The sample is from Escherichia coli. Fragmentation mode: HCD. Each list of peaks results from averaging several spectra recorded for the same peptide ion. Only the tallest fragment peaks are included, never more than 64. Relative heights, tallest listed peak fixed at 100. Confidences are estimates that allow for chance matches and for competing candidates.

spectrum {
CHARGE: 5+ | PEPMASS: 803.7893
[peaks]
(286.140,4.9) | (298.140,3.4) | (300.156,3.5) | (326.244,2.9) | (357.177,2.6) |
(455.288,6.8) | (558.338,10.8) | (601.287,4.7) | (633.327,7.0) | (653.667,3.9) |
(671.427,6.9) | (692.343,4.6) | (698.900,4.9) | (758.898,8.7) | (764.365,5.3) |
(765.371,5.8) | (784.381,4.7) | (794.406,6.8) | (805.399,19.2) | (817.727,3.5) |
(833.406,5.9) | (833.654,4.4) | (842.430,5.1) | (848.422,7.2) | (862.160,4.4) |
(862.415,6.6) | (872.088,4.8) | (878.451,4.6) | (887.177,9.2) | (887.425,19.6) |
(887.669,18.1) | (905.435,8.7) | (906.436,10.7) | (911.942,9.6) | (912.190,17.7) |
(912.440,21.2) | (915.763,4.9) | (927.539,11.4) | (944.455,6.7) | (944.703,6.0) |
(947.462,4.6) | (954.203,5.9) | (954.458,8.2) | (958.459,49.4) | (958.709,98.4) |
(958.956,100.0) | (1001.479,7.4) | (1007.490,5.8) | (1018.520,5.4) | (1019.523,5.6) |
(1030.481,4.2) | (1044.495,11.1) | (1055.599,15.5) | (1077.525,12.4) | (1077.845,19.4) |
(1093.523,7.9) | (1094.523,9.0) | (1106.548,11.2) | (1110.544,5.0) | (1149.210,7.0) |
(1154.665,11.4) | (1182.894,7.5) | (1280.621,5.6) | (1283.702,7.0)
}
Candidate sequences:
- AIGEVTDVVEKEMYTFEDRNGDSLTLRPEGTAGC[Carbamidomethyl]VR (fairly high)
Modifications: carbamidomethylation on C34
Formula: C169H272N48O61S2
Matched intensity: 14%
Bond coverage: 10 of 35
From protein: Histidine--tRNA ligase (hisS, P60906)
Protein positions: 55-90
Taxon: Escherichia coli
Residues whose order the peaks leave open: A1-D7, K11-E12, F16-D18, R19-D22, S23-R36
Peak identities: 653.667 = y18^3+; 692.343 = b13-H2O^2+; 758.898 = y14^2+; 817.727 = y22^3+; 833.406 = b15^2+; 872.088 = y23^3+; 915.763 = y24^3+; 1001.479 = y26^3+; 1044.495 = y27^3+; 1077.525 = y28^3+; 1077.845 = y28^3+ isotope; 1093.523 = y20-NH3^2+; 1110.544 = y29^3+